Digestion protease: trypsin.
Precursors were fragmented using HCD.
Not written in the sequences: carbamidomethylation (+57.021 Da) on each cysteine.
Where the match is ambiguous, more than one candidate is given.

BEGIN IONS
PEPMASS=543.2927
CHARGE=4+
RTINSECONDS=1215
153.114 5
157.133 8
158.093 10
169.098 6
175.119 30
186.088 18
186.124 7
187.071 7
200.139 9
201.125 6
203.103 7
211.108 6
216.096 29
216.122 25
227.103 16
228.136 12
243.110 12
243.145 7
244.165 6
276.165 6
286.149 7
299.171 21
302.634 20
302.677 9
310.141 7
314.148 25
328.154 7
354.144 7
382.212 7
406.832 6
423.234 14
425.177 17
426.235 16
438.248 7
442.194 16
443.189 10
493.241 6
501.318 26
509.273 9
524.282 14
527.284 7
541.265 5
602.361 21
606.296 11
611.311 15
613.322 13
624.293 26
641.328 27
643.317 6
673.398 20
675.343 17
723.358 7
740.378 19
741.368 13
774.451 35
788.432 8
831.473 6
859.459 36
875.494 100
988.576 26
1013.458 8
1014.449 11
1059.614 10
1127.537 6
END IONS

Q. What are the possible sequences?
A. KAPETNVEGANAITTATPTKR
Match confidence: almost certain

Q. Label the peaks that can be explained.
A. y1-NH3+ 158.093; AP internal 169.098; y1+ 175.119; AN internal 186.088; EG internal 187.071; b2+ 200.139; TT internal 203.103; TN internal 216.096; PE internal 227.103; GAN internal 243.110; NAI internal 299.171; GANA internal 314.148; b4+ 426.235; y8++ 438.248; PETN internal 442.194; y4+ 501.318; b5-H2O+ 509.273; b5+ 527.284; PETNV internal 541.265; y5+ 602.361; b6-NH3+ 624.293; b6+ 641.328; y6+ 673.398; b7-NH3+ 723.358; b15-H2O++ 740.378; y7+ 774.451; y8+ 875.494; y9+ 988.576; y10+ 1059.614
Further peaks fit a co-eluting peptide: AGENKLGTDESTFTR (3+), giving y2+ 276.165; y3+ 423.234; y4+ 524.282; y5+ 611.311; y9+ 1013.458